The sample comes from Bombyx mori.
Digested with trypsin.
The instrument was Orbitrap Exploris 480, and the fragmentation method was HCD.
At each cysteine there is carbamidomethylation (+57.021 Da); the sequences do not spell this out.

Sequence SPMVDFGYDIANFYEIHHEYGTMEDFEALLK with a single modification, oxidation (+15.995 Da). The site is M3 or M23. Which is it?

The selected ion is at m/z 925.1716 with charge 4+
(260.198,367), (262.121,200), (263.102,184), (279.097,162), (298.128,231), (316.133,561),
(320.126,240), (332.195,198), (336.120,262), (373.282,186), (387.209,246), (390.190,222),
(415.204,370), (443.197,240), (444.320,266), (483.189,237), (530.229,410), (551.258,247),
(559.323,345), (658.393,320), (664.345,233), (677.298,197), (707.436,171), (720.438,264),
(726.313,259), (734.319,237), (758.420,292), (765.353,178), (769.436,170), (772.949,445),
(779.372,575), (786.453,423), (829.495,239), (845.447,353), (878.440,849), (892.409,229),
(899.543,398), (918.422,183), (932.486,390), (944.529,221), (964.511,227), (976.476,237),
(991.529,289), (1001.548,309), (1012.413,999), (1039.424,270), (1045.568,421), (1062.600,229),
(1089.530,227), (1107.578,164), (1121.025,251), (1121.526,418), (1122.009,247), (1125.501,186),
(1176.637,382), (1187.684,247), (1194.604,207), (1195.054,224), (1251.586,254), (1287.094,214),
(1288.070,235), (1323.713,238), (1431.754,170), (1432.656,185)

The modification resides on M23; written in full, SPMVDFGYDIANFYEIHHEYGTM(+15.99)EDFEALLK. Agreement with b3 at 316.133, b5 at 530.229 and b9 at 1012.413 is found for M23 but not for M3.

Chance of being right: 99%
Assignments: 260.198 is y2 | 298.128 is b3-H2O | 316.133 is b3 | 320.126 is DFG internal | 336.120 is GYD internal | 373.282 is y3 | 387.209 is a4 | 415.204 is b4 | 443.197 is PMVD internal | 444.320 is y4 | 483.189 is DFGY internal | 530.229 is b5 | 677.298 is b6 | 720.438 is y6 | 734.319 is b7 | 918.422 is y15 2+ | 964.511 is y8 | 1012.413 is b9 | 1121.025 is y18 2+ | 1121.526 is y18 2+ iso1 | 1125.501 is b10 | 1251.586 is y20 2+ | 1287.094 is y21 2+ | 1432.656 is y12